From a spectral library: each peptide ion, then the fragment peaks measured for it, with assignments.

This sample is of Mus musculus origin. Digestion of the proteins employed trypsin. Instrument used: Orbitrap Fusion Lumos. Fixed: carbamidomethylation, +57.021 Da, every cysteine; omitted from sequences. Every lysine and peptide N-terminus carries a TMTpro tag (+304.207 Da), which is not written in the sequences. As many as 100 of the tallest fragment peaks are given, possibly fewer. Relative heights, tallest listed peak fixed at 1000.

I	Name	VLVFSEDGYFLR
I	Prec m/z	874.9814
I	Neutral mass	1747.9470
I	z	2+
Product m/z  Intensity  Annotation
110.071  155
115.086  28
116.070  34
120.080  358  Imm-F
136.075  262  Imm-Y
141.102  25
155.081  29
158.092  72  y1-NH3
159.091  70
167.081  36
169.097  41
169.133  47
173.149  33
175.119  313  y1
183.112  30
183.149  39
185.092  26
197.128  44
198.087  25
199.071  26  internal SE-H2O
199.107  36
201.123  50
211.144  48
212.102  56
213.086  37
213.159  28  internal LV
217.082  33  internal SE
221.092  37  internal GY
226.118  42
227.102  59
228.134  25
229.118  30
230.170  234
232.176  48
233.164  72  internal FL-CO
235.108  32  internal FS
243.133  26
244.092  25
248.194  26
261.159  38  internal FL
271.175  100  y2-NH3
275.135  33
288.203  103  y2
304.230  33
305.214  353  whole tag
321.209  26
323.224  147
324.152  25
326.131  25
326.171  30
336.118  45  internal DGY
368.160  79  internal GYF
376.287  177  a1
388.288  132
390.303  69
404.283  318  b1
417.176  43
418.247  69  y3-NH3
418.298  206
420.241  29
435.271  25  y3
450.316  26
451.319  354
475.319  28
479.177  29  internal FSED
508.341  82
517.366  220  b2
519.309  41
534.284  30
548.374  60
564.403  54
564.830  25
604.363  32
616.434  176  b3
628.435  49
638.328  30  y5-NH3
655.355  987  y5
682.372  64
697.346  74
723.396  30
753.356  33  y6-NH3
763.503  61  b4
770.382  97  y6
795.455  63
986.458  57  y8
1083.573  32
1094.603  26  b7
1133.523  97  y9
1151.624  66  b8
1232.593  68  y10
1291.752  28
1345.675  147  y11
1444.746  25
1519.788  42
1573.807  37
1574.805  96
1591.823  1000
1620.821  31
1684.845  51
1749.843  42
Probability: 99%

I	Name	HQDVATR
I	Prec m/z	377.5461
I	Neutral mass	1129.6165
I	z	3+
Product m/z  Intensity  Annotation
110.071  1000  Imm-H
112.087  63  Imm-R-NH3
113.071  30
115.086  48
116.070  212
120.068  33
122.071  22
136.075  151
141.065  21
143.081  90
144.076  37
145.097  31  internal AT-CO
151.096  24
154.097  19
155.081  29  internal AT-H2O
155.092  25
156.076  17
157.108  21  y1-H2O
158.092  173  y1-NH3
159.076  29
161.092  77
166.061  28
167.092  53
169.060  18
171.076  44
171.112  24  internal VA
173.092  57  internal AT
173.149  38
175.119  432  y1
175.156  19
176.081  63
181.060  35
185.115  33
187.107  89  internal DV-CO
189.087  29
194.647  21
195.087  27
197.103  22
198.087  31
199.071  19
204.076  19
207.141  34
207.642  641
215.102  49  internal DV
215.113  23
216.134  19
220.119  23
221.103  201
221.640  98  b1++
225.098  28
226.082  44
226.163  28
227.066  43
230.153  120
230.170  115
232.140  18
235.082  24
241.129  32
244.092  59  internal QD
248.114  27
248.193  84
249.098  184
259.140  152  y2-NH3
276.166  99  y2
304.230  35
305.214  467  whole tag
312.166  29
323.225  43
326.134  36
330.177  85  y3-NH3
343.160  35  internal QDV
347.203  248  y3
369.224  37
370.206  22
371.157  84
388.287  47
412.162  20
414.278  213  a1
429.245  19  y4-NH3
440.283  21
442.273  203  b1
446.272  315  y4
449.306  18
451.319  204
456.256  18
468.278  44
508.341  98
538.352  63
544.273  18  y5-NH3
561.298  190  y5
565.362  140
596.347  33
597.452  23
668.331  69  b3-NH3
671.347  46  y6-H2O
672.331  111  y6-NH3
685.358  113  b3
689.357  104  y6
710.405  23
791.377  93
Probability: 99%